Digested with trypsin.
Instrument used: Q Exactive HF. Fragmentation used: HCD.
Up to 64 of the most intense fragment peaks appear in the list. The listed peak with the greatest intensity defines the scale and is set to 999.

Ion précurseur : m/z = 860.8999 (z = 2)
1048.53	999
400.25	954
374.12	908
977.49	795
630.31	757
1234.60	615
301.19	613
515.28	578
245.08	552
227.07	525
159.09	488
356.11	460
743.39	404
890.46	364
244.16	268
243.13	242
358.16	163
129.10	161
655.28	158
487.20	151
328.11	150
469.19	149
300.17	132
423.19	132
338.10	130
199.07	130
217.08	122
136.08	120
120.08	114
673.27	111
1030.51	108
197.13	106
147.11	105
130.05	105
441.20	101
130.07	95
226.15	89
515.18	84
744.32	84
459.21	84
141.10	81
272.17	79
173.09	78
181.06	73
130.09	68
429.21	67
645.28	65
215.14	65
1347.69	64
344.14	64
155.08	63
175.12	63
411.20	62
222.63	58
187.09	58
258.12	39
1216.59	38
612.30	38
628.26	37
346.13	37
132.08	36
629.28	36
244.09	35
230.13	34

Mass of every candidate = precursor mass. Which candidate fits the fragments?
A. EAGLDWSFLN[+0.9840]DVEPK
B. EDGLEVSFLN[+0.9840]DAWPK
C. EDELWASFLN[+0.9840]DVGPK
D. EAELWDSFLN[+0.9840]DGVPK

Option: C; peptide: EDELWASFLN[+0.9840]DVGPK.

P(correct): 99%
Peaks accounted for:
1048.53 → y10+
400.25 → y4+
374.12 → b3+
977.49 → y9+
630.31 → y6+
1234.60 → y11+
301.19 → y3+
515.28 → y5+
245.08 → b2+
227.07 → b2-H2O+
159.09 → W immonium
356.11 → b3-H2O+
743.39 → y7+
890.46 → y8+
244.16 → y2+
243.13 → internal EL
358.16 → internal DEL
129.10 → y1-H2O+
655.28 → b5-H2O+
487.20 → b4+
469.19 → b4-H2O+
300.17 → internal LW
217.08 → a2+
120.08 → F immonium
1030.51 → y10-H2O+
147.11 → y1+
226.15 → y2-H2O+
744.32 → b6+
459.21 → a4+
272.17 → internal LW-CO
130.09 → y1-NH3+
429.21 → internal ELW
215.14 → internal EL-CO
1347.69 → y12+
344.14 → internal LN[+0.9840]D
155.08 → internal GP
258.12 → internal WA
1216.59 → y11-H2O+
612.30 → y6-H2O+
346.13 → a3+
230.13 → internal WA-CO